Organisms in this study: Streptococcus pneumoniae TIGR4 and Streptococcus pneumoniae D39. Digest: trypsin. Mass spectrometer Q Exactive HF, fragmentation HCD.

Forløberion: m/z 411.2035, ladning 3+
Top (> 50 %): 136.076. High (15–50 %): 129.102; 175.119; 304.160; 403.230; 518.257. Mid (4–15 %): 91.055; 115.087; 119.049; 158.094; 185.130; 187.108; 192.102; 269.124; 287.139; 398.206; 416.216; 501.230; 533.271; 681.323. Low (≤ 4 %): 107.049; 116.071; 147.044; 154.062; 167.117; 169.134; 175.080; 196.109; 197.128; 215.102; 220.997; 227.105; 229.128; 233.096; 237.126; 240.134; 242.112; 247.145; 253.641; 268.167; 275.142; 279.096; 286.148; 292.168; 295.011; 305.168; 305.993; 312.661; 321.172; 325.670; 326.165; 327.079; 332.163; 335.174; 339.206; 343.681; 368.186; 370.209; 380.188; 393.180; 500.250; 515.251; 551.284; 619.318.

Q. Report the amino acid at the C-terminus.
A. R = arginine.

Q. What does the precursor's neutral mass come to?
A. With 1.00728 as the proton mass, (m/z − 1.00728) × 3 = 1230.589 Da.

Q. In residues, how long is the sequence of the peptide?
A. 10 residues.

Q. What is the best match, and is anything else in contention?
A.
1. YKGTTYDVER (almost certain)

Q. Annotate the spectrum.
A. 136.076 Imm-Y, 158.094 y1-NH3, 175.119 y1, 187.108 int DV-CO, 215.102 int DV, 275.142 b2-NH3, 279.096 int YD, 286.148 y2-H2O, 287.139 y2-NH3, 292.168 b2, 304.160 y2, 332.163 b3-NH3, 403.230 y3, 500.250 y4-H2O, 501.230 y4-NH3, 518.257 y4, 533.271 b5-H2O, 551.284 b5, 681.323 y5